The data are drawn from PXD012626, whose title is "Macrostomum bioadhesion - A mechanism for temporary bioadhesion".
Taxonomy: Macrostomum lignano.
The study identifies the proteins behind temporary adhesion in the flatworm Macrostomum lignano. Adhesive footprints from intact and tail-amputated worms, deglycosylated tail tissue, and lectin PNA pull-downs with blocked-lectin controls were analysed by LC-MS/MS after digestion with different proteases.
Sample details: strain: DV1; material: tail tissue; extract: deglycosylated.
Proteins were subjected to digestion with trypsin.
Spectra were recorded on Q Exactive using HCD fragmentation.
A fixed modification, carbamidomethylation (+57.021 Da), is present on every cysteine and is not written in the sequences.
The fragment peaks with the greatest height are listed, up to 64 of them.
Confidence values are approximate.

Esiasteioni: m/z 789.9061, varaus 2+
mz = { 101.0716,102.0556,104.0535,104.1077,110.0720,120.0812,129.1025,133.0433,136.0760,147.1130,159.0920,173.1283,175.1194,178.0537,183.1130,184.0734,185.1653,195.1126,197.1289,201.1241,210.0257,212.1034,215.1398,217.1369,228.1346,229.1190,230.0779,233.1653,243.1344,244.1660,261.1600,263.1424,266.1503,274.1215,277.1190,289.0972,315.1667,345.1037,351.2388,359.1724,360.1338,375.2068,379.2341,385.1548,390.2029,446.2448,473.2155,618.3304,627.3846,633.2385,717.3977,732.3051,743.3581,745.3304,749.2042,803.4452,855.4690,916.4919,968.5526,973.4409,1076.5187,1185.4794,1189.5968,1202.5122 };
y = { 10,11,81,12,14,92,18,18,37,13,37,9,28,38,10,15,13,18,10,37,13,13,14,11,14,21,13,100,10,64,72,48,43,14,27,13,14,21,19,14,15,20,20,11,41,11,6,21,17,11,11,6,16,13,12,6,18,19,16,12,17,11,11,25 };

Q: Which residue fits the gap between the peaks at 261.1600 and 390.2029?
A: The difference is 129.0429, which corresponds to glutamate (E), residue mass 129.0426.

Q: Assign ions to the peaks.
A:
imm(Q) 101.0716
imm(E) 102.0556
imm(M) 104.0535
imm(F) 120.0812
y1-H2O 129.1025
imm(C(cam)) 133.0433
y1 147.1130
a2 233.1653
y2 244.1660
b2 261.1600
int(AAM) 274.1215
int(CQA) 360.1338
y3 375.2068
b3 390.2029
y4 446.2448
int(LCQA) 473.2155
y6 618.3304
y7 717.3977
y9 916.4919
y10 1076.5187

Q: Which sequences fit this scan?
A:
#1 LFELCQAVTAAMPK [99%]